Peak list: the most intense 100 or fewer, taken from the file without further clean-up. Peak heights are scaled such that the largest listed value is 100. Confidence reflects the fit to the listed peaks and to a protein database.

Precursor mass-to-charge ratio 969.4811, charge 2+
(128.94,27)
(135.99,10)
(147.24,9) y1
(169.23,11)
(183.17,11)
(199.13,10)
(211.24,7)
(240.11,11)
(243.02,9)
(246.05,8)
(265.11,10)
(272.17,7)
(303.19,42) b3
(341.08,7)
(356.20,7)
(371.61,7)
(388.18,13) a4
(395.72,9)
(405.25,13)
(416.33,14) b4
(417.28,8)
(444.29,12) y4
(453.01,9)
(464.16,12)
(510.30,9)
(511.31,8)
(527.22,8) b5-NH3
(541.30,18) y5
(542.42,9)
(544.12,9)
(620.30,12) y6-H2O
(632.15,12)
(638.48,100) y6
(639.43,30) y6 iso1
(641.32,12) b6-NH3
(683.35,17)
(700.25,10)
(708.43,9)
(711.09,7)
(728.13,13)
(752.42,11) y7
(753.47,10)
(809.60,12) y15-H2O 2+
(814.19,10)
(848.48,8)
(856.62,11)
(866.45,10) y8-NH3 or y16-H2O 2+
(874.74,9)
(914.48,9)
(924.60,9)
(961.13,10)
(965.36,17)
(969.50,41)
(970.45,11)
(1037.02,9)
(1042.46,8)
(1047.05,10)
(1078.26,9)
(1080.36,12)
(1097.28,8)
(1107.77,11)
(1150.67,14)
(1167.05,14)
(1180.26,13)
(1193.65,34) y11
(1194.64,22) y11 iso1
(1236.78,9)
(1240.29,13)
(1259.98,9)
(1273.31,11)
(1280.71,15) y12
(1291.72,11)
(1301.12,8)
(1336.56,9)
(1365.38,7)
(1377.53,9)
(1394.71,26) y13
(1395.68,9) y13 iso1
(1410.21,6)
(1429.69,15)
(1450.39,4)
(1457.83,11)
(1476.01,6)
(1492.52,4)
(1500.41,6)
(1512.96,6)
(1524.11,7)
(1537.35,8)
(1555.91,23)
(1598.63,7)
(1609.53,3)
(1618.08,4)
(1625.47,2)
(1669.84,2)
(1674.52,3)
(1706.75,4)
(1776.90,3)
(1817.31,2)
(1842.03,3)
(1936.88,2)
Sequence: MGNLQNSPVNMNPPPLSK (confident, 99%)
Modified residues: none
Monoisotopic mass: 1936.9499 Da
Precursor mass error: -1.2 ppm
Explained intensity: 35%
Backbone bonds with an ion: 10 of 17
Protein match: Nuclear receptor coactivator 2 (NCOA2, Q15596)
Residues: 559-576
Protein's organism: Homo sapiens
Precursor neutral mass: 1936.948 Da
Residues whose order the peaks leave open: M1-N3, P8-M11, P15-S17

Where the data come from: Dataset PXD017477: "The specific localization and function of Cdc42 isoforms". Organism(s): Homo sapiens. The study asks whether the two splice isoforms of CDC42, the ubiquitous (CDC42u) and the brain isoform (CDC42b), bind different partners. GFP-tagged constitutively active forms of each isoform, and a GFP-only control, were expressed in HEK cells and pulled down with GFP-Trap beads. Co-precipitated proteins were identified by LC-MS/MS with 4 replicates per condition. Sample conditions: strain: HEK; material: cell lysate; extract: GFP-Trap immunoprecipitation, on-bead trypsin/LysC digest; time: 2 days after transfection. The protease here was trypsin. Peptides were fragmented with HCD and the spectra were recorded on Orbitrap Fusion. Expect fragment mass errors of up to 0.5 m/z.